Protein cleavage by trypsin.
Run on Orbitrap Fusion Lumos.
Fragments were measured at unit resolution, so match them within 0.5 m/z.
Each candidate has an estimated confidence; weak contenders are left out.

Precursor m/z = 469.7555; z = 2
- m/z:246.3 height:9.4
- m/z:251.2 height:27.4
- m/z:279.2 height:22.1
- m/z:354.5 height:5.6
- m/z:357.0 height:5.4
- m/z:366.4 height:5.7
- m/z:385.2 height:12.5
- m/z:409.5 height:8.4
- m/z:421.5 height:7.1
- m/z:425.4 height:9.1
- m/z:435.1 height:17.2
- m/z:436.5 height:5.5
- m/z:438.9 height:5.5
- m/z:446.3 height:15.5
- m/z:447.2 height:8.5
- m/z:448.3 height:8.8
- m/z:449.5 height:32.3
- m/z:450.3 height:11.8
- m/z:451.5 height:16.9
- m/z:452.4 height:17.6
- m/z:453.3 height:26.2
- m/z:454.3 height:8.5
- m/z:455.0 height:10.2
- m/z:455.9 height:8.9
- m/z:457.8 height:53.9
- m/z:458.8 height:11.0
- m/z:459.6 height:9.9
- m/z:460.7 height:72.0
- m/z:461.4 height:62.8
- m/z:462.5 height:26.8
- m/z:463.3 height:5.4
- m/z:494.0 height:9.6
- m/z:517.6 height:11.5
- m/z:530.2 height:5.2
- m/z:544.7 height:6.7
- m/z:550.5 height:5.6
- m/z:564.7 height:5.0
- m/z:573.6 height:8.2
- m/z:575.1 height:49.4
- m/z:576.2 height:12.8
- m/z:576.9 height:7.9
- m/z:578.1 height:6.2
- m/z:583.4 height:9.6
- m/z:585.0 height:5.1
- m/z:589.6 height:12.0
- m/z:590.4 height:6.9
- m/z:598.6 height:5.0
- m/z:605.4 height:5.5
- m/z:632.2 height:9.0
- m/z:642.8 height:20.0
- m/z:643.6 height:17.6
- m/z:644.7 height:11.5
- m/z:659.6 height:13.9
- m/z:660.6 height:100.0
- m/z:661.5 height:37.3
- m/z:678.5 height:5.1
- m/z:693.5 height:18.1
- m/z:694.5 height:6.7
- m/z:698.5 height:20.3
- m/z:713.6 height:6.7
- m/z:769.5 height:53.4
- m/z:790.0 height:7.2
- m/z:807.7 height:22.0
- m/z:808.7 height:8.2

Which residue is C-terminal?
It is lysine (K).

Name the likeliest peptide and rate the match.
MFSVLDVK
Probability correct: 0.95
Other possibilities: none

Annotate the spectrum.
246.3 (y2), 573.6 (y5), 660.6 (y6), 807.7 (y7), 279.2 (b2), 366.4 (b3), 693.5 (b6), 251.2 (a2), 550.5 (a5), 460.7 (p-H2O^2), 661.5 (y6+i), 694.5 (b6+i), 808.7 (y7+i)

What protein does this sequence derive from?
RNA helicase (SELMODRAFT_441099, D8RGG6), residues 1041 to 1048.

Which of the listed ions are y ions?
y2, y5, y6 and y7.